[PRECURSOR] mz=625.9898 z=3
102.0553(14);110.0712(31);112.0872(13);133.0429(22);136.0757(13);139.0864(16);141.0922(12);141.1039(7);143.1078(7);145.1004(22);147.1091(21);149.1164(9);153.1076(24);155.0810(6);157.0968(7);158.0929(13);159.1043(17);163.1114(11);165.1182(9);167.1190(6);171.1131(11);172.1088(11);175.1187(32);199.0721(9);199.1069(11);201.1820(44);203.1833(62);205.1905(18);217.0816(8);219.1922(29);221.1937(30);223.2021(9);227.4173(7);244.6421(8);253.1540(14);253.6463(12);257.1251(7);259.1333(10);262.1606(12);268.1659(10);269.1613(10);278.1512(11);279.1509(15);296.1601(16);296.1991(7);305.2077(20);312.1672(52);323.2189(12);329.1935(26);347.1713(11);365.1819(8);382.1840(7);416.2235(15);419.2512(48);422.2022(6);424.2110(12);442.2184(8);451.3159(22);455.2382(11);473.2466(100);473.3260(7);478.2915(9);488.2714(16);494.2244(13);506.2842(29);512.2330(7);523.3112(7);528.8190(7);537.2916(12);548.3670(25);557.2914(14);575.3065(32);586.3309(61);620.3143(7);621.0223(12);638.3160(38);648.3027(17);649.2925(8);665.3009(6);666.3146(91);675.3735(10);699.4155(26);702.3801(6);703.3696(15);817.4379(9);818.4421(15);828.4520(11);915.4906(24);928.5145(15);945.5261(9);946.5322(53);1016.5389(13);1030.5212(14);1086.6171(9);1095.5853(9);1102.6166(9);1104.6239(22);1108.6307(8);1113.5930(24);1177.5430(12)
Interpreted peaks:
473.2466 → y5
666.3146 → b3
586.3309 → y6
312.1672 → y3-17
419.2512 → b1
638.3160 → a3
175.1187 → y1
506.2842 → b2
699.4155 → y7
329.1935 → y3
1113.5930 → y11
915.4906 → y9
133.0429 → imm(C(cam))
648.3027 → b3-18
296.1601 → internal-PPT
488.2714 → b2-18
416.2235 → y4
102.0553 → imm(E)
557.2914 → y11^2
112.0872 → imm(R-17)
1016.5389 → y10
158.0929 → y1-17
1177.5430 → b8
278.1512 → internal-PPT-18
455.2382 → y5-18
828.4520 → y8
478.2915 → a2
1095.5853 → y11-18
649.2925 → b3-17
512.2330 → internal-PPTSE
620.3143 → prec-17^3
Matches:
  (+304.21)-NSC(+57.02)PPTSELLGSPGR (99%)
Modified residues: an iTRAQ 8-plex tag on the N-terminus and carbamidomethylation on C3
Error: +0.7 ppm
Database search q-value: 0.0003
Protein's organism: Capra hircus
Measured neutral mass: 1874.948 Da

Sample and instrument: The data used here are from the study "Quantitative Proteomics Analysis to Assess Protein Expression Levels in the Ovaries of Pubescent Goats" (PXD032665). Sample source (organism): Capra hircus. The sample: strain: Anhui white goat; material: ovary; itraq mix: prepubertal and pubertal ovaries. Protease for the digest: trypsin. The mass spectrometer used for acquisition was Q Exactive HF.